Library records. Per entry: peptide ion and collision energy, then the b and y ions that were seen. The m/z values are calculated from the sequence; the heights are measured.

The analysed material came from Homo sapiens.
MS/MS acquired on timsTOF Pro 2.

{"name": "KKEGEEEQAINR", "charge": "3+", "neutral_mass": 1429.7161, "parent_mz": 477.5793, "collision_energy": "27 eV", "peaks": [[289.162, 41.1, "y2"], [386.240, 69.8, "b3"], [402.246, 47.9, "y3"], [473.283, 71.3, "y4"], [515.246, 100.0, "b9++"], [601.342, 60.9, "y5"], [651.818, 82.8, "y11++"], [730.384, 65.1, "y6"], [830.389, 78.1, "b7"], [958.448, 53.7, "b8"]]}

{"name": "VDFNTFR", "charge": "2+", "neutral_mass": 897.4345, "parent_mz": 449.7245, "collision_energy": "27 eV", "peaks": [[362.171, 50.3, "b3"], [423.235, 34.6, "y3"], [537.278, 77.2, "y4"], [684.346, 100.0, "y5"], [799.373, 68.1, "y6"]]}

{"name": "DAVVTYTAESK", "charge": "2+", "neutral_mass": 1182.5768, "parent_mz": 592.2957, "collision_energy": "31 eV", "peaks": [[286.140, 46.3, "b3"], [535.272, 73.4, "y5"], [698.336, 51.4, "y6"], [799.383, 87.0, "y7"], [821.404, 43.5, "b8"], [898.452, 94.3, "y8"], [997.520, 100.0, "y9"]]}

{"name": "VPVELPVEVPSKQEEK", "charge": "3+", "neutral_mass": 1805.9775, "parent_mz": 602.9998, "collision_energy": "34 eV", "peaks": [[276.155, 14.1, "y2"], [405.198, 9.6, "y3"], [423.222, 11.5, "y7++"], [425.239, 37.4, "b4"], [472.756, 24.0, "y8++"], [533.257, 15.0, "y4"], [538.324, 13.7, "b5"], [586.812, 13.7, "y10++"], [635.338, 23.8, "y11++"], [635.376, 20.7, "b6"], [661.352, 9.0, "y5"], [691.880, 17.4, "y12++"], [701.901, 23.1, "b13++"], [734.445, 13.4, "b7"], [748.384, 22.7, "y6"], [756.401, 22.8, "y13++"], [766.422, 16.7, "b14++"], [805.935, 13.0, "y14++"], [845.436, 100.0, "y7"], [854.462, 13.7, "y15++"], [863.487, 26.8, "b8"], [944.505, 10.7, "y8"], [962.556, 8.1, "b9"], [1073.547, 12.3, "y9"], [1172.616, 20.2, "y10"], [1269.668, 10.9, "y11"]]}

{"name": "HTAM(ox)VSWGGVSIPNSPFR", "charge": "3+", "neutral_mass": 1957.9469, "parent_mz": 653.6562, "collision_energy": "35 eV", "peaks": [[359.188, 24.5, "y6++"], [415.187, 29.2, "b7++"], [419.240, 15.2, "y3"], [443.697, 27.4, "b8++"], [457.186, 22.8, "b4"], [459.246, 27.2, "y8++"], [472.208, 27.4, "b9++"], [506.272, 24.7, "y4"], [556.255, 18.6, "b5"], [620.315, 10.6, "y5"], [643.287, 40.5, "b6"], [670.327, 14.5, "b13++"], [717.368, 100.0, "y6"], [819.391, 22.2, "b16++"], [829.366, 30.8, "b7"], [830.452, 13.3, "y7"], [886.388, 18.8, "b8"], [917.484, 24.7, "y8"], [943.409, 17.0, "b9"], [1016.552, 13.3, "y9"], [1042.478, 15.8, "b10"], [1073.574, 23.5, "y10"], [1129.510, 11.7, "b11"], [1130.595, 20.1, "y11"], [1242.594, 14.0, "b12"]]}